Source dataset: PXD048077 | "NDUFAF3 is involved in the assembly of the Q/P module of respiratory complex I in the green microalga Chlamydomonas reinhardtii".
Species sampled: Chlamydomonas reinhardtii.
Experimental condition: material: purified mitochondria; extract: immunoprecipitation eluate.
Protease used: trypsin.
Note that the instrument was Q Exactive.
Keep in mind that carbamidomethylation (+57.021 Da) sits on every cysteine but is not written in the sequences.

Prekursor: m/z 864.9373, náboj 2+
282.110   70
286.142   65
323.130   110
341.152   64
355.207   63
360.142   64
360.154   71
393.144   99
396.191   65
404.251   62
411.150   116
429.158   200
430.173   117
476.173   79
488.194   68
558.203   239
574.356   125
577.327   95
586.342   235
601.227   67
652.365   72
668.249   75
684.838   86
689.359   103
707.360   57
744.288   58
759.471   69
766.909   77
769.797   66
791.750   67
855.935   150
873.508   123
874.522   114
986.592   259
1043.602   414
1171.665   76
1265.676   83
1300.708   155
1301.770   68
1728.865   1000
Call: [Gln->pyro-Glu]-QSTEEQGLDLAAVEKK
Confidence: 90%
Other candidates: n/a
PTMs: cyclisation to pyroglutamate on the N-terminus
Elemental formula: C73H121N19O29
Theoretical neutral mass: 1727.8578 Da
Precursor error: +1.3 ppm
Explained intensity: 67%
Cleavages seen: 7 of 15
Protein: Hyaluronan/mRNA-binding protein domain-containing protein (CHLRE_09g393358v5, A8J087)
Protein positions: 237-252
Observed mass: 1727.860 Da
Residues whose order the peaks leave open: Q1-E4, D9-A11, A12-V13, E14-K16
Explained peaks: {"b3-H2O+": 282.11, "int GLD": 286.14, "int TEE": 360.14, "y3+": 404.25, "b4-H2O+": 411.15, "b4+": 429.16, "b5+": 558.20, "y5+": 574.36, "y11-H2O++": 577.33, "y11++": 586.34, "b6-H2O+": 668.25, "p-H2O++": 855.94, "y8+": 873.51, "y9+": 986.59, "y10+": 1043.60, "y11+": 1171.67, "y12+": 1300.71, "p+": 1728.87}